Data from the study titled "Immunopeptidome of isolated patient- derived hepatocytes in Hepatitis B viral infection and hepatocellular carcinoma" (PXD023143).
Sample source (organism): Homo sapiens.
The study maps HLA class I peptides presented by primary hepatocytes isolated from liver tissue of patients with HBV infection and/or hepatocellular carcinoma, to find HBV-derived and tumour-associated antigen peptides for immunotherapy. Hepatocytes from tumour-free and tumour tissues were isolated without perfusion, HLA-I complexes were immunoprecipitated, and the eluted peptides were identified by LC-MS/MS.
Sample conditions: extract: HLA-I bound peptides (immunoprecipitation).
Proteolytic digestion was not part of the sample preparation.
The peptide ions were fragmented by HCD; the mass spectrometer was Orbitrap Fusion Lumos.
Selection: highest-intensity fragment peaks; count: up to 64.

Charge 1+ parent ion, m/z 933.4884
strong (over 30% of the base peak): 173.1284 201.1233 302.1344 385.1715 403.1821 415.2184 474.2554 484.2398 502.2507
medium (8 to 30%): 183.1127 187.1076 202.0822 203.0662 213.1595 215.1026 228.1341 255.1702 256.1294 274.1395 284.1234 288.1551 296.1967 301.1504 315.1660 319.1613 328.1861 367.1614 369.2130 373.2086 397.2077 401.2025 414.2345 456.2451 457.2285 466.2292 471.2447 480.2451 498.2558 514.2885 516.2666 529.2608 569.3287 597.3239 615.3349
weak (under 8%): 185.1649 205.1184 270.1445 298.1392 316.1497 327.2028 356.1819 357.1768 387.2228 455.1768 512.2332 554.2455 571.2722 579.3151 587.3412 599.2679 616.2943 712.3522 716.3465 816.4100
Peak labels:
mz,ion
205.12,y2 +SV
319.16,y3 +N
201.12,b2 +TV
288.16,b3 +S
403.18,b4 +D
502.25,b5 +V
615.33,b6 +L
816.41,b8 +NS
187.11,y2-H2O
301.15,y3-H2O
414.23,y4-H2O
415.22,y4-NH3
514.29,y5-NH3
716.35,y7-NH3
385.17,b4-H2O
484.24,b5-H2O
597.32,b6-H2O
712.35,b7-NH3
173.13,a2
474.26,a5
587.34,a6
185.16,int. VL-CO
202.08,int. NS
203.07,int. SD
213.16,int. VL
215.10,int. DV
228.13,int. LN
284.12,int. VSD-H2O
302.13,int. VSD
315.17,int. LNS
327.20,int. VLN
328.19,int. DVL
401.20,int. VSDV
Putative peptide: TVSDVLNSV (99%)
Formula: C39H68N10O16
Calculated mass: 932.4815 Da
Explained intensity: 74%
Bonds covered: 7 of 8
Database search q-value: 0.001
Observed mass: 932.481 Da